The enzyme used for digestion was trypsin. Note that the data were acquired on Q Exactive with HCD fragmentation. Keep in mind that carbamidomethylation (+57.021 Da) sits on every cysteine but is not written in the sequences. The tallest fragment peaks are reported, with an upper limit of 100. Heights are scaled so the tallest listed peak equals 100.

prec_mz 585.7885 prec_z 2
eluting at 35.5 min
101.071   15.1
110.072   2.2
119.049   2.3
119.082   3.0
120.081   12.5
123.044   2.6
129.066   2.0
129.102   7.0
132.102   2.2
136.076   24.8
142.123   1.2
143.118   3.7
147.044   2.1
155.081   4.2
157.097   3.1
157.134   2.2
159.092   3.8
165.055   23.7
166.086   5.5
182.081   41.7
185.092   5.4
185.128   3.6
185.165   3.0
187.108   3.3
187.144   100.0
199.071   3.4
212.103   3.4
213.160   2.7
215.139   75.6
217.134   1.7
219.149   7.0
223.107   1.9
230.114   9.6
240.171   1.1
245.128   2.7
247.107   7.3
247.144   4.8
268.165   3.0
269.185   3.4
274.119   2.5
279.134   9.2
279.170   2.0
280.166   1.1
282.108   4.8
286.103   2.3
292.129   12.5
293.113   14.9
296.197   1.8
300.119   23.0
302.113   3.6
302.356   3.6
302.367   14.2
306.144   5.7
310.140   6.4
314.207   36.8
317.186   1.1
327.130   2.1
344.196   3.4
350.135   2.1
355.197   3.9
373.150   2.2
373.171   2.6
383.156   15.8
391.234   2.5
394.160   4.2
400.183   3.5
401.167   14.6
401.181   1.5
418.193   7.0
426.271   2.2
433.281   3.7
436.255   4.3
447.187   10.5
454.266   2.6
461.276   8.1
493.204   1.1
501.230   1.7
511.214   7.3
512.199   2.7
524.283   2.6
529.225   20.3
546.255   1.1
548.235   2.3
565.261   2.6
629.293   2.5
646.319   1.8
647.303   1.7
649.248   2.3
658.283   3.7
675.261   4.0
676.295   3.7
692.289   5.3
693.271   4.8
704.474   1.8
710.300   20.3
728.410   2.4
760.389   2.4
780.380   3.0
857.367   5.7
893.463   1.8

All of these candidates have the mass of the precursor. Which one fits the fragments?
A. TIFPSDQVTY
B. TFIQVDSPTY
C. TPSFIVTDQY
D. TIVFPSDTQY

(D)
Matched ions (b and y): 2 for A, 1 for B, 2 for C and 8 for D.

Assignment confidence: 99%
Assigned peaks: 101.071 imm. Q, 120.081 imm. F, 136.076 imm. Y, 157.097 internal PS-CO, 182.081 y1, 185.092 internal PS, 185.165 internal IV-CO, 187.144 a2, 212.103 internal TQ-H2O, 213.160 internal IV, 215.139 b2, 217.134 internal FP-CO, 219.149 internal VF-CO, 230.114 internal TQ, 245.128 internal FP, 247.144 internal VF, 282.108 internal PSD-H2O, 292.129 y2-H2O, 293.113 y2-NH3, 296.197 b3-H2O, 300.119 internal PSD, 310.140 y2, 314.207 b3, 344.196 internal VFP, 394.160 y3-NH3, 401.167 internal PSDT, 433.281 a4, 447.187 internal FPSD, 461.276 b4, 529.225 internal PSDTQ, 692.289 y6-H2O, 693.271 y6-NH3, 710.300 y6, 760.389 b7, 857.367 y7